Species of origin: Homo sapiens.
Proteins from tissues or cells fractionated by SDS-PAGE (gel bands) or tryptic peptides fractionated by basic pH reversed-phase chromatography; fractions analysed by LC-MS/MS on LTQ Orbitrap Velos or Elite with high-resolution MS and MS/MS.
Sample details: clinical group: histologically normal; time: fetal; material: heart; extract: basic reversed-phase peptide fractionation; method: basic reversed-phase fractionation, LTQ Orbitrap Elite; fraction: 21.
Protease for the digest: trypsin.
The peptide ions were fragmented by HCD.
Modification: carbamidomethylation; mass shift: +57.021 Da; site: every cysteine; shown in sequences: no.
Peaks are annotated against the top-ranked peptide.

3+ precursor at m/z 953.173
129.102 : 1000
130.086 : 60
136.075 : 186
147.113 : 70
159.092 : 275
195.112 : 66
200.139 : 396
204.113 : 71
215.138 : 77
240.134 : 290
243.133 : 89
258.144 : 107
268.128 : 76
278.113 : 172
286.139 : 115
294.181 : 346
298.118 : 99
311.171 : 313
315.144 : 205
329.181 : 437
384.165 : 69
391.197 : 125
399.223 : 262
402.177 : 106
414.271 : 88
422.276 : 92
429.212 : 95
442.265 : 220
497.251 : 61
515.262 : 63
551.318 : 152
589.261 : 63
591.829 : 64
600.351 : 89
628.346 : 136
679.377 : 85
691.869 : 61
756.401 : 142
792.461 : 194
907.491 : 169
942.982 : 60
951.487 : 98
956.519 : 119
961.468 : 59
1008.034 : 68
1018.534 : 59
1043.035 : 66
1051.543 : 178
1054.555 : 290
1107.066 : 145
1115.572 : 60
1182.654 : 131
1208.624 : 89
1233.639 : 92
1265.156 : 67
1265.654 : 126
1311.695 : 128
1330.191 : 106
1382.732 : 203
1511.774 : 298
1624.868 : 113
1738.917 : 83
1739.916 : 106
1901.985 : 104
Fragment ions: 147.113 (y1 +K), 294.181 (y2 +F), 422.276 (y3 +K), 551.318 (y4 +E), 679.377 (y5 +Q), 792.461 (y6 +L), 907.491 (y7 +D), 1054.555 (y8 +F), 1182.654 (y9 +K), 591.829 (y9^2), 1311.695 (y10 +E), 1382.732 (y11 +A), 691.869 (y11^2), 1511.774 (y12 +E), 1624.868 (y13 +L), 951.487 (y15^2 +YN), 1008.034 (y16^2 +I), 1051.543 (y17^2 +S), 1115.572 (y18^2 +Q), 1265.156 (y20^2 +LW), 200.139 (b2 +AK), 329.181 (b3 +E), 442.265 (b4 +L), 628.346 (b5 +W), 756.401 (b6 +Q), 956.519 (b8 +SI), 129.102 (y1-H2O), 130.086 (y1-NH3), 1043.035 (y17-NH3^2), 1107.066 (y18-NH3^2), 311.171 (b3-H2O), 414.271 (a4), 600.351 (a5), 215.138 (int(EL-CO)), 240.134 (int(KE-H2O)), 243.133 (int(EL)), 258.144 (int(KE)), 278.113 (int(YN)), 315.144 (int(WQ)), 384.165 (int(WQS-H2O)), 391.197 (int(IYN)), 402.177 (int(WQS)), 429.212 (int(ELW)), 515.262 (int(LWQS)), 136.075 (imm(Y)), 159.092 (imm(W)), 1265.654 (y20^2 M+1)
Proposed sequence: AKELWQSIYNLEAEKFDLQEKFK
Confidence: 0.99
Alternatives: n/a
Modifications: none; Chemical formula: C133H201N31O39; Share of listed intensity explained: 84%; Bond coverage: 20 of 22; Source protein: Troponin T, cardiac muscle (TNNT2, P45379); Protein positions: 243-265; Neutral mass: 2856.497 Da